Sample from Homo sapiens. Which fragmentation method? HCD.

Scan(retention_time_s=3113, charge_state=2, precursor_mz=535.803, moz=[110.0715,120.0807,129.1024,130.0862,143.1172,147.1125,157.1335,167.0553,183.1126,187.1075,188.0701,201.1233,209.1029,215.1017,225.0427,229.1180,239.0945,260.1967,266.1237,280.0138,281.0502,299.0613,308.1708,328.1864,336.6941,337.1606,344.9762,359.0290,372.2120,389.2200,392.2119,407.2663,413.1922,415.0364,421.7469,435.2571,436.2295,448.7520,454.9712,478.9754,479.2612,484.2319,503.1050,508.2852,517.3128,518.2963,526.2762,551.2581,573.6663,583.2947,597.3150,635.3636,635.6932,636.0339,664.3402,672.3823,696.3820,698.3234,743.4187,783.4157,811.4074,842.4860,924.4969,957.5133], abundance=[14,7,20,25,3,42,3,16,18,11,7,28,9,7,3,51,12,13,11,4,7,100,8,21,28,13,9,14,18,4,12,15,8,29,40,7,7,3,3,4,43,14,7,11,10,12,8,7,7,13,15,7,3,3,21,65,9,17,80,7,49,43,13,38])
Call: LDVAHQFIK
Reliability: very strong, 99%
PTMs: none; Chemical formula: C50H79N13O13; Monoisotopic mass: 1069.5920 Da; Protein match: Zinc finger B-box domain-containing protein 1 (ZBBX, A8MT70); Position in protein: 186-194; Taxon: Homo sapiens
Fragment annotation: 110.07 is imm H | 120.08 is imm F | 129.10 is y(1)-H2O | 130.09 is y(1)-NH3 | 147.11 is y(1) | 187.11 is int(DV-CO) | 201.12 is a(2) | 209.10 is int(AH) | 215.10 is int(DV) | 229.12 is b(2) | 260.20 is y(2) | 266.12 is int(HQ) | 308.17 is int(VAH) | 328.19 is b(3) | 336.69 is y(5)^2 | 337.16 is int(AHQ) | 372.21 is y(6)^2 | 389.22 is int(QFI) | 407.27 is y(3) | 413.19 is int(HQF) | 421.75 is y(7)^2 | 436.23 is int(VAHQ) | 479.26 is y(8)^2 | 484.23 is int(AHQF) | 517.31 is y(4)-H2O | 518.30 is y(4)-NH3 | 526.28 is int(HQFI) | 664.34 is b(6) | 672.38 is y(5) | 743.42 is y(6) | 783.42 is a(7) | 811.41 is b(7) | 842.49 is y(7) | 924.50 is b(8) | 957.51 is y(8)